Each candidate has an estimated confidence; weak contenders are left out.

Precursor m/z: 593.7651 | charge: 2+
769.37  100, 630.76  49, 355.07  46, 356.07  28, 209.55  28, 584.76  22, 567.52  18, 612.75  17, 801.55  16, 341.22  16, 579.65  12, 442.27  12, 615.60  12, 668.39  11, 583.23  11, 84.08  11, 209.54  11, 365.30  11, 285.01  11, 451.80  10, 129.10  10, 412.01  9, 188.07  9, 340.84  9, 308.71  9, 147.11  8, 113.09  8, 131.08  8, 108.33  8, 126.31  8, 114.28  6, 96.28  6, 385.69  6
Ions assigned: {"immonium K-NH3": 84.08, "y1-H2O": 129.10, "y1": 147.11, "y3": 341.22, "y4": 442.27, "precursor-H2O++": 584.76, "y7": 769.37}
Rank 1: QSSDPDDTPPK
Conf.: 0.90
Modified residues: none | Formula: C48H75N13O22 | Monoisotopic mass: 1185.5150 Da | Precursor error: +0.6 ppm | Explained intensity: 32% | Bond coverage: 4 of 10 | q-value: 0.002 | Order not shown by the fragments: Q1-D4, P5-D7

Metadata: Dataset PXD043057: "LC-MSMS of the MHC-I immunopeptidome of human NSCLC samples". This one is from Homo sapiens. Sample conditions: material: lung tumor tissue; clinical group: non-small cell lung carcinoma; extract: MHC class I immunoprecipitation (W6/32), eluted peptides. Protease: none. Spectra were acquired on orbitrap.